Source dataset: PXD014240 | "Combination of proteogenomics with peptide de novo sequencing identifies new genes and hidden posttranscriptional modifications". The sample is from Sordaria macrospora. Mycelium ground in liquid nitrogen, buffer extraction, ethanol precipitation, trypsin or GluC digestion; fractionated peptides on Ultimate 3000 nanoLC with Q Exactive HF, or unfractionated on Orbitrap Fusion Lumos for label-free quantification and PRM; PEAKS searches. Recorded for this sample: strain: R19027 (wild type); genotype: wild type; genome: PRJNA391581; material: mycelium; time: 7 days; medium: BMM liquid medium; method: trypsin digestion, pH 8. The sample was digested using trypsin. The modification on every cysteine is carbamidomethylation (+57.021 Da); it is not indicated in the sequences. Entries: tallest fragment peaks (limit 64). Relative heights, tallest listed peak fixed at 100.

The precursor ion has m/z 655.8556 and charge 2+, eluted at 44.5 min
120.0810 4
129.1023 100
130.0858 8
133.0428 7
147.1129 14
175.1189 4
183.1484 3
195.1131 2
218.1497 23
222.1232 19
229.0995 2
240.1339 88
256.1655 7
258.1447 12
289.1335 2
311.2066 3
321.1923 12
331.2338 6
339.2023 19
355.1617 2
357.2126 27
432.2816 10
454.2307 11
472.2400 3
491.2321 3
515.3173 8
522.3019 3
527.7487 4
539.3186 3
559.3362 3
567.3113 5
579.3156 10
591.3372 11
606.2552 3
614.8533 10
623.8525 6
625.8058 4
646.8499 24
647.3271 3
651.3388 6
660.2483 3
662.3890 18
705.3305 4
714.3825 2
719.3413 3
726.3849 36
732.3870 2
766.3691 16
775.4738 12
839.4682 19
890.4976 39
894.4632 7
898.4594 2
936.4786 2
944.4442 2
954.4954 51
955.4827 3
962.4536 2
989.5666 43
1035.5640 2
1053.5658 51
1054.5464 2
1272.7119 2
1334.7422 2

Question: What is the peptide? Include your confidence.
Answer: EKVDLFM[Oxidation]TIAK
Match probability: 99%
Other candidates: none in contention

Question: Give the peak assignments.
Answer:
mz,ion
120.08,immonium F
129.10,y1-H2O
130.09,y1-NH3
147.11,y1
218.15,y2
240.13,b2-H2O
258.14,b2
331.23,y3
339.20,b3-H2O
357.21,b3
432.28,y4
454.23,b4-H2O
472.24,b4
515.32,y5-CH4SO
559.34,y10-CH4SO++
567.31,b5-H2O
579.32,y5
591.34,y10++
623.85,precursor-CH4SO++
646.85,precursor-H2O++
662.39,y6-CH4SO
714.38,b6-H2O
726.38,y6
732.39,b6
775.47,y7-CH4SO
839.47,y7
890.50,y8-CH4SO
936.48,y8-H2O
954.50,y8
989.57,y9-CH4SO
1053.57,y9

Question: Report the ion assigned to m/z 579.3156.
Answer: The peak at m/z 579.3156 comes from y5, that is, the last 5 residues (MTIAK), charge 1+.

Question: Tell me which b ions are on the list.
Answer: b2, b3, b4 and b6.